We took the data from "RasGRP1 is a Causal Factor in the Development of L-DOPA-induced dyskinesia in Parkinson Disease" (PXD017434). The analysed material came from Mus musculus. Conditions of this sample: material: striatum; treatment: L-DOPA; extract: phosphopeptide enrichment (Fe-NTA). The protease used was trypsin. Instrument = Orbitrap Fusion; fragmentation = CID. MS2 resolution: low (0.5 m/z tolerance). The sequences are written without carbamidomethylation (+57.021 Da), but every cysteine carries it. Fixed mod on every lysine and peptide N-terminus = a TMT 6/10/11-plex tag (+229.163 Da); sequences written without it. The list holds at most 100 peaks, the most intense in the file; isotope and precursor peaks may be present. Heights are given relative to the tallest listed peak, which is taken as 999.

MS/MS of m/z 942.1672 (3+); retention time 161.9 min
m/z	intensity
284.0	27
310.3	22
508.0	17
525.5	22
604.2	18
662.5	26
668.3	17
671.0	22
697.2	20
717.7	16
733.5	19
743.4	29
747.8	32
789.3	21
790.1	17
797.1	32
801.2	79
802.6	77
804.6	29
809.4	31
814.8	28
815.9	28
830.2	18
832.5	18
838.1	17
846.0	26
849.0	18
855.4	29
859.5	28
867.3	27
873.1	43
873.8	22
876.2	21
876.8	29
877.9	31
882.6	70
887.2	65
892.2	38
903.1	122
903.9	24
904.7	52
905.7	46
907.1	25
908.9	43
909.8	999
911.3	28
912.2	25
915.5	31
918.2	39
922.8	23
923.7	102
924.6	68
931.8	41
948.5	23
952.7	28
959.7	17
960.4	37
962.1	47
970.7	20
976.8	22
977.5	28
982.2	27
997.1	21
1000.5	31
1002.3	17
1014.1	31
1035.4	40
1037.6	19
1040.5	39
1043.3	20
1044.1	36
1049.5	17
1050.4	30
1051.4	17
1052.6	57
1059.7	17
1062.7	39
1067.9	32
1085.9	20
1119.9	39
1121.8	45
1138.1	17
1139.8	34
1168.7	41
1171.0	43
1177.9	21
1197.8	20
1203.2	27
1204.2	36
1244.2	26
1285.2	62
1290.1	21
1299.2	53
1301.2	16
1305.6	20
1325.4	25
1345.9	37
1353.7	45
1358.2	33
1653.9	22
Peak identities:
- 804.6: y5
- 882.6: b4-98
- 887.2: b10^2
- 909.8: precursor-98^3
- 962.1: b12-98^2
- 1014.1: y15-98^2
- 1052.6: y7
- 1119.9: b15-98^2
- 1168.7: b15^2
- 1353.7: y9
Candidate: LKIS(ph)PEQHWDFTAEDLK, 99%
Modifications: phosphorylation on S4
Chemical formula: C118[13C]12H202N26[15N]3O38P
Precursor mass error: -0.7 ppm
Explained intensity: 34%
Backbone bonds with an ion: 4 of 16
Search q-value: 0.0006
Protein: Dual specificity mitogen-activated protein kinase kinase 4 (Map2k4, P47809)
Residues: 85-101
Protein's organism: Mus musculus
Precursor neutral mass: 2823.480 Da
Residues whose order the peaks leave open: L1-H8, W9-D10, F11-T12, A13-D15, L16-K17